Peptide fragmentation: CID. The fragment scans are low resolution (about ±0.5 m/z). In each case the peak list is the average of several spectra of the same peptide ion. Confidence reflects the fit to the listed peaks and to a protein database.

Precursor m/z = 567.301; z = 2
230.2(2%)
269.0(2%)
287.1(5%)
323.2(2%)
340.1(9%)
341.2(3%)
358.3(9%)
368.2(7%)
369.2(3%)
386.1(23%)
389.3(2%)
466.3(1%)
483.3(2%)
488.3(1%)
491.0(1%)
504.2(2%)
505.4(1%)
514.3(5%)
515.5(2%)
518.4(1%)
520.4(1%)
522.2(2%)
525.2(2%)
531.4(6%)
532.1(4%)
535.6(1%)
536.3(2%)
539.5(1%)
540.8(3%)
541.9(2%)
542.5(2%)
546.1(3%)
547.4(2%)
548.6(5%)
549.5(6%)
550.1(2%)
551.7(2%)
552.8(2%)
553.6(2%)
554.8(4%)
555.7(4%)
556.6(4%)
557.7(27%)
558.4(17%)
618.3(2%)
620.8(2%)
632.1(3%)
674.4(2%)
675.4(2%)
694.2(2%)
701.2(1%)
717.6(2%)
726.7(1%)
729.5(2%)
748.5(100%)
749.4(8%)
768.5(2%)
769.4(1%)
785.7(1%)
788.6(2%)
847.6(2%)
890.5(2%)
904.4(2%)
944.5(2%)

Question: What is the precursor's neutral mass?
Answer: 1132.587 Da, the result of (m/z minus 1.00728) times 2.

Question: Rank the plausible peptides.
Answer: {"DNGVPYVTIR": "99%"}

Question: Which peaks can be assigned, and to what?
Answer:
m/z 389.3: y3
m/z 748.5: y6
m/z 904.4: y8
m/z 287.1: b3
m/z 386.1: b4
m/z 269.0: b3-H2O
m/z 368.2: b4-H2O
m/z 358.3: a4
m/z 558.4: precursor-H2O++
m/z 749.4: y6 isotope

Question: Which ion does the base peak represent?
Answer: The identity of the m/z 748.5 peak is y6: the last 6 residues (PYVTIR), charge 1+.

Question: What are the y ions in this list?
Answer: y3, y6 and y8.